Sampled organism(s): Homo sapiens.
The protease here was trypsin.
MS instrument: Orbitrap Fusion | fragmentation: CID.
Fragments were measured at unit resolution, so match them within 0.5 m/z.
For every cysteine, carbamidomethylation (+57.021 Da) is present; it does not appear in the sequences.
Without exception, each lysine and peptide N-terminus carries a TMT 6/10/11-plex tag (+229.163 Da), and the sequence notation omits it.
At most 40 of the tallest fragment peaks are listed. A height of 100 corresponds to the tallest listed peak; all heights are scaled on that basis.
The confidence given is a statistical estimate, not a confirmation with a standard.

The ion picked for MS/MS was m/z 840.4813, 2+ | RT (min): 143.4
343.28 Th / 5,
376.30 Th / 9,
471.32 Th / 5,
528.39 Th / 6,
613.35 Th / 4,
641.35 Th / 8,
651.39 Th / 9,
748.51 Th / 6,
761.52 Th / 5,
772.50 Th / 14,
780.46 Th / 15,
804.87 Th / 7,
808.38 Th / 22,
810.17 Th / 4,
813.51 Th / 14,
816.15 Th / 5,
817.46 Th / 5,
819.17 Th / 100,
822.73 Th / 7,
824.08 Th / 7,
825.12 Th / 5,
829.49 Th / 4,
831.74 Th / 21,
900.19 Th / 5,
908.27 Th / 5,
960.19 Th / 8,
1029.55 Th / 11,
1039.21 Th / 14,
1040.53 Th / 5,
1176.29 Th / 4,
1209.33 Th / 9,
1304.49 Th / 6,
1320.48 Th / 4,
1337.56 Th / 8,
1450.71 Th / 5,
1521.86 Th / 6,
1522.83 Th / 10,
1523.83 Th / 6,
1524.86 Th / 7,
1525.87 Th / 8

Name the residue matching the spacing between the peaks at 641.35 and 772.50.
The distance between the peaks is 131.15, which fits the residue mass of methionine (M), 131.04.

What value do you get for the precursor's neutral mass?
1678.948 Da, from (m/z − 1.00728) × 2.

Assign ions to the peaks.
y_1 +K at 376.30; y_3 +FQ at 651.39; y_4 +E at 780.46; y_9 at 1337.56; b_1 +L at 343.28; b_2 +Q at 471.32; b_3 +G at 528.39; b_4 +I at 641.35; b_5 +M at 772.50; b_7 +QE at 1029.55; b_9 +FQ at 1304.49; a_4 at 613.35; precursor-H2O^2+ at 831.74

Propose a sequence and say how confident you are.
LQGIMQEFQK
P(correct): 0.99

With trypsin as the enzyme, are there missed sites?
No missed cleavages.

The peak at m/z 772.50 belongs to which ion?
The ion observed at m/z 772.50 is b_5. It represents the first 5 residues (LQGIM), charge 1+.

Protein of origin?
A-kinase anchor protein 9 (AKAP9, Q99996), residues 3436 to 3445.

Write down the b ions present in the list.
b1, b2, b3, b4, b5, b7 and b9.